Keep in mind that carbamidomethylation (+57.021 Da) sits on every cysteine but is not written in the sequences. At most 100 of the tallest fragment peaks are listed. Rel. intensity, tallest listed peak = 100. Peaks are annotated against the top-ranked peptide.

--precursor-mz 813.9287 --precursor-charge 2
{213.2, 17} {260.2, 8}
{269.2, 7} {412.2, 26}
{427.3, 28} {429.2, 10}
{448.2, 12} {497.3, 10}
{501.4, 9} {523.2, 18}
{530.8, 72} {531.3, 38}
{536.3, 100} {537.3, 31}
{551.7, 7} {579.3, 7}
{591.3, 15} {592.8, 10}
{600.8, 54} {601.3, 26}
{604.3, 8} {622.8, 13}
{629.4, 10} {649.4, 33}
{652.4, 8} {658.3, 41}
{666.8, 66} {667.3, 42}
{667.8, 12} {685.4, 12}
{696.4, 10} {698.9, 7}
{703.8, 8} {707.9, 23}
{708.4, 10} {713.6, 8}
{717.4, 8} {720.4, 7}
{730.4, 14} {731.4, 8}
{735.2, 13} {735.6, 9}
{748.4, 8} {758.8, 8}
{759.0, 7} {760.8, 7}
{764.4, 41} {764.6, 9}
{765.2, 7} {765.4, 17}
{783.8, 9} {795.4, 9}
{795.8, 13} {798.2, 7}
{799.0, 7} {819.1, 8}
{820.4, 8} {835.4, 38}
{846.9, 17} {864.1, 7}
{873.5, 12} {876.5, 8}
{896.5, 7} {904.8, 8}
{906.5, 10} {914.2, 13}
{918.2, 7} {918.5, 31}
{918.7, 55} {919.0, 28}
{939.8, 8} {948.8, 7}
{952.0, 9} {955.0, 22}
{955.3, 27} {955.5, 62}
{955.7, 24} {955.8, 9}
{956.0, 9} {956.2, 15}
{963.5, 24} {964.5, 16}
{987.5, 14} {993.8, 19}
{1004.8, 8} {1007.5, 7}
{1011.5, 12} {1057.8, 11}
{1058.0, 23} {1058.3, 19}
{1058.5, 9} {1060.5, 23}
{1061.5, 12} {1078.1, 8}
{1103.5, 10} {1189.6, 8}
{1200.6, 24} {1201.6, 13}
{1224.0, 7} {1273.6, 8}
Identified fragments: [(260.2, "y2"), (501.4, "y4"), (629.4, "y5"), (873.5, "y7"), (1103.5, "y9"), (1200.6, "y10"), (600.8, "y10^2+"), (658.3, "y11^2+"), (707.9, "y12^2+"), (213.2, "b2"), (427.3, "b4"), (1201.6, "y10 isotope")]
Likeliest peptide: LVVDPETDEQLQKL
Chance of being right: 90%
Theoretical neutral mass: 1625.8512 Da; Bond coverage: 8 of 13; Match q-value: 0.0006; From protein: Na(+)/H(+) exchange regulatory cofactor NHE-RF1 (NHERF1, O14745); Location: 89-102; Order taken from the database: L1-V2, E6-T7, D8-E9, L11-Q12, K13-L14

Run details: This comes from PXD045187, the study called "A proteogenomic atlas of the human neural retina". Sample: Homo sapiens. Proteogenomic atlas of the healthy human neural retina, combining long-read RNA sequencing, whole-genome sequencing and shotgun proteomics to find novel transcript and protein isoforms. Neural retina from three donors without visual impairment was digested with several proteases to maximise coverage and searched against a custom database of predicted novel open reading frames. Sample details: material: neural retina; clinical group: healthy (no visual impairment). The sample was digested using chymotrypsin. Spectra from timsTOF Pro 2. The fragment scans are low resolution (about ±0.5 m/z).